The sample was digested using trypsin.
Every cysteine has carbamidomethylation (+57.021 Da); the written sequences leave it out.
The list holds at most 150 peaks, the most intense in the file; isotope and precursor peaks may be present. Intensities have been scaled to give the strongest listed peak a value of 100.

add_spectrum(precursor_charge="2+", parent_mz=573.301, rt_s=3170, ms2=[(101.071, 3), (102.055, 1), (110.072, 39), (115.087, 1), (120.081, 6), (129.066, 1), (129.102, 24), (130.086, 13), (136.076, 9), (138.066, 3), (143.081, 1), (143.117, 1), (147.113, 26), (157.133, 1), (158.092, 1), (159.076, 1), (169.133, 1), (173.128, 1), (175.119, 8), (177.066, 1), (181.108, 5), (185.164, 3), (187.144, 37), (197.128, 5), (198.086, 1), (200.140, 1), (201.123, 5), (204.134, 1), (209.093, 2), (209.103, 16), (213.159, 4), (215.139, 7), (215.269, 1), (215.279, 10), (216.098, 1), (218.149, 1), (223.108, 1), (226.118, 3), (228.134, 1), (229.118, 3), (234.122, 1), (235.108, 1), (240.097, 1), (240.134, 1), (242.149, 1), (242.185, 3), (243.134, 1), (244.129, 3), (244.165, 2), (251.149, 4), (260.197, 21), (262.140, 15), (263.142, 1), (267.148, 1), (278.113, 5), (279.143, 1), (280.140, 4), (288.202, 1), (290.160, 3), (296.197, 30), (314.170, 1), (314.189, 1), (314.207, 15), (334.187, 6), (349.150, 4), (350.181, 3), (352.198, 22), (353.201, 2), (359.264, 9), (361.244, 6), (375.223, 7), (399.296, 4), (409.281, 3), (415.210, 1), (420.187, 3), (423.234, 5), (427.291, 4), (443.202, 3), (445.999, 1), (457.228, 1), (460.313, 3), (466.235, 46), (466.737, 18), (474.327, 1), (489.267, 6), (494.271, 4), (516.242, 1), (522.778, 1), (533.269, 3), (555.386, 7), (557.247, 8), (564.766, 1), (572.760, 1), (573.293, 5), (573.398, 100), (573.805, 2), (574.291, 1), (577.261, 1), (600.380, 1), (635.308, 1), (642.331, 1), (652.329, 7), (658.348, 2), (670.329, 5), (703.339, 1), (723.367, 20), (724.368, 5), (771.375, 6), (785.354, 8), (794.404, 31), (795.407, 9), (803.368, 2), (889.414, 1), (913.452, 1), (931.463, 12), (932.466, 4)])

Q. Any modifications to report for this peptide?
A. No, none.

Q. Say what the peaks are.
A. 147.113: y1 +K, 262.140: y2 +D, 375.223: y3 +L, 489.267: y4 +N, 652.329: y5 +Y, 723.367: y6 +A, 794.404: y7 +A, 931.463: y8 +H, 466.235: y8++, 522.778: y9++ +L, 215.139: b2 +TL, 352.198: b3 +H, 423.234: b4 +A, 494.271: b5 +A, 771.375: b7 +YN, 129.102: y1-H2O, 130.086: y1-NH3, 244.129: y2-H2O, 635.308: y5-NH3, 913.452: y8-H2O, 457.228: y8-H2O++, 197.128: b2-H2O, 334.187: b3-H2O, 187.144: a2, 115.087: internal AA-CO, 143.081: internal AA, 181.108: internal HA-CO, 200.140: internal NL-CO, 201.123: internal LD-CO, 209.103: internal HA, 228.134: internal NL, 229.118: internal LD, 235.108: internal AY, 251.149: internal LH, 278.113: internal YN, 280.140: internal HAA, 349.150: internal AYN, 420.187: internal AAYN, 443.202: internal HAAY, 110.072: H immonium, 136.076: Y immonium, 263.142: y2 iso1, 353.201: b3 iso1, 466.737: y8++ iso1, 724.368: y6 iso1, 795.407: y7 iso1, 932.466: y8 iso1

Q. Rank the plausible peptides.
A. TLHAAYNLDK
Certainty: 99%

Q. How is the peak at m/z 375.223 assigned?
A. The signal at m/z 375.223 is annotated y3: the last 3 residues (LDK), charge 1+.

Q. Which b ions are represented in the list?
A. b2, b3, b4, b5 and b7.